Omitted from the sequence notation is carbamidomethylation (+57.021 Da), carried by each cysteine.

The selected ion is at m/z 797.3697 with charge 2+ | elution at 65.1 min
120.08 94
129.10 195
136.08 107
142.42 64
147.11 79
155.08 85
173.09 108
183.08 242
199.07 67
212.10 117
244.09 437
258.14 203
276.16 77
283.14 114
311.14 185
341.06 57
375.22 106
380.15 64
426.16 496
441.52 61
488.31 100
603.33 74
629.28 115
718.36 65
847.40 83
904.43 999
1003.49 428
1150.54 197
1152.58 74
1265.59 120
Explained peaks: 120.08 [immonium F], 129.10 [y1-H2O], 147.11 [y1], 173.09 [a2], 183.08 [b2-H2O], 244.09 [internal GAD], 258.14 [y2-H2O], 276.16 [y2], 311.14 [b4-H2O], 375.22 [y3], 426.16 [b5-H2O], 488.31 [y4], 603.33 [y5], 718.36 [y6], 847.40 [y7], 904.43 [y8], 1003.49 [y9], 1150.54 [y10], 1265.59 [y11]
Best hit: EAGADFVGEDDLVQ(deam)K
ID confidence: almost certain, 99%
Calculated monoisotopic mass: 1592.7206 Da
Share of listed intensity explained: 82%
Cleavages seen: 11 of 14
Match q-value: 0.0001
Protein match: Large ribosomal subunit protein uL1 (rplA, Q8DSY0)
Residues whose order the peaks leave open: E1-A4

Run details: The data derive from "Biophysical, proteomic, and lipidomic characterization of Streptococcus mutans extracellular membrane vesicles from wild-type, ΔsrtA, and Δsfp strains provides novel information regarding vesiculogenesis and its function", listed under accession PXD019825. The sample is from Streptococcus mutans serotype C. Experimental condition: material: cytoplasmic membrane; medium: Terleckyj defined medium; genotype: srtA deletion. The protease used was trypsin. Analysis was carried out on Q Exactive HF.